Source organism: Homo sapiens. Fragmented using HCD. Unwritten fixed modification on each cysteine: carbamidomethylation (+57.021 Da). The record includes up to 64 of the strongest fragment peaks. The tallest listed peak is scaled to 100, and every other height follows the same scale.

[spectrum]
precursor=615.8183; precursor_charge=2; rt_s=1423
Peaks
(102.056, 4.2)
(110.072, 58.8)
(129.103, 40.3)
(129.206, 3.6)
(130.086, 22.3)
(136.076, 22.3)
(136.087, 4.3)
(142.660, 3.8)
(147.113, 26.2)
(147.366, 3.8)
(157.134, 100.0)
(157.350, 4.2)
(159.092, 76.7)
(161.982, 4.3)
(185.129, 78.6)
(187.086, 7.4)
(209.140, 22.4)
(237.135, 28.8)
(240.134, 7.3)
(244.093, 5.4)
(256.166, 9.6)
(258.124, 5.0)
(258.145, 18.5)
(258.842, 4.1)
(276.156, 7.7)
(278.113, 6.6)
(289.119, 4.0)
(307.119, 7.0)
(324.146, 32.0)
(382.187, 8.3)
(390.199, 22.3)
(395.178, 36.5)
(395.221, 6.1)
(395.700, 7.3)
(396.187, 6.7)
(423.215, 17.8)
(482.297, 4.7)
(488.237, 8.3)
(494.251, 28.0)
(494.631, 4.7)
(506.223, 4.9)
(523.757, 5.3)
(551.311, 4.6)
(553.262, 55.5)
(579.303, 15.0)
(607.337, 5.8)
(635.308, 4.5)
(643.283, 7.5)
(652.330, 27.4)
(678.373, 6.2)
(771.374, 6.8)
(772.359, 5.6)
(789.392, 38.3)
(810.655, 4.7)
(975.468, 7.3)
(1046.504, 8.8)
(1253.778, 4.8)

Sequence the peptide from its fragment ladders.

The precursor's neutral mass is 1229.622 Da, given m/z 615.8183 and charge 2+.

For the y series, read from the C-terminus and start from water plus a proton (19.018):
y1 147.113: +128.095 = K
y2 276.156: +129.043 = E
y3 390.199: +114.043 = N
y4 553.262: +163.063 = Y
y5 652.330: +99.068 = V
y6 789.392: +137.062 = H
y7 975.468: +186.076 = W
y8 1046.504: +71.036 = A
Delta mass, final y ion to intact peptide (MH+): 184.13 = possibly A + L/I (order not shown)

b series, reading in from the N-terminus, initial value a proton (1.007):
b2 185.129: +184.122 = possibly A + L/I (order not shown)
b3 256.166: +71.037 = A
b5 579.303: +323.137 = possibly H + W (order not shown)
b6 678.373: +99.070 = V

Result: [184.122 Da]AWHVYNEK, incomplete where a mass is shown.

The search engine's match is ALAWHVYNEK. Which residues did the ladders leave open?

AL weighs 184.121, for the gap of 184.122.
Whole peptide: calculated 1229.619 Da, measured 1229.622.

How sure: very strong
Ions assigned: 102.06 [immonium E]; 110.07 [immonium H]; 129.10 [y1-H2O]; 130.09 [y1-NH3]; 136.08 [immonium Y]; 147.11 [y1]; 157.13 [a2]; 159.09 [immonium W]; 185.13 [b2]; 209.14 [HV-CO internal]; 237.14 [HV internal]; 244.09 [NE internal]; 256.17 [b3]; 258.12 [AW internal]; 258.15 [y2-H2O]; 276.16 [y2]; 278.11 [YN internal]; 324.15 [WH internal]; 390.20 [y3]; 423.22 [WHV internal]; 488.24 [y7++]; 494.25 [AWHV internal]; 506.22 [VYNE internal]; 523.76 [y8++]; 551.31 [a5]; 553.26 [y4]; 579.30 [b5]; 635.31 [y5-NH3]; 652.33 [y5]; 678.37 [b6]; 771.37 [y6-H2O]; 772.36 [y6-NH3]; 789.39 [y6]; 975.47 [y7]; 1046.50 [y8]